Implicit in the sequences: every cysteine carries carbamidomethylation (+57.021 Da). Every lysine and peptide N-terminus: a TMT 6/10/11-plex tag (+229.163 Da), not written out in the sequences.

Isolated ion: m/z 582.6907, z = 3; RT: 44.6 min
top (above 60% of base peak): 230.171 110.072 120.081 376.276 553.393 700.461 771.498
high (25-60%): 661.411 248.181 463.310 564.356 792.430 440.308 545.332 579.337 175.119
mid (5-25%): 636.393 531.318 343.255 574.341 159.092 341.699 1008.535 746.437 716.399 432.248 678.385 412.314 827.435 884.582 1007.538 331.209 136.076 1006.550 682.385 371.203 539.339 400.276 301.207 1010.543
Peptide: PIIFALSNPTSK - 0.98
PTMs: only the fixed ones; Formula: C76[13C]8H138N16[15N]2O21; Calculated mass: 1745.0493 Da; Precursor error: +0.6 ppm; Cleavages seen: 9 of 11; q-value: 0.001; Order taken from the database: P1-I2, S7-N8
Peaks accounted for:
m/z 376.28: y1
m/z 463.31: y2
m/z 564.36: y3
m/z 661.41: y4
m/z 331.21: y4++
m/z 440.31: b2
m/z 553.39: b3
m/z 700.46: b4
m/z 771.50: b5
m/z 884.58: b6
m/z 412.31: a2
m/z 120.08: imm F
m/z 230.17: cleaved tag

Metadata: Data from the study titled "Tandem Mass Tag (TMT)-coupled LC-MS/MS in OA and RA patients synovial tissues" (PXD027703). The sample was taken from Homo sapiens. Quantitative proteomics comparing synovial tissue from rheumatoid arthritis and osteoarthritis patients undergoing joint replacement. Patient samples were pooled into three groups per disease, TMT-labelled, combined into one multiplex and fractionated by high pH reversed phase; each run is one fraction of the mixed sample. Sample conditions: run type: fraction series; material: synovial tissue; mixed groups: rheumatoid arthritis pools and osteoarthritis pools; extract: high pH reversed-phase peptide fraction. The sample was digested using trypsin. Mass spectrometer Q Exactive, fragmentation HCD.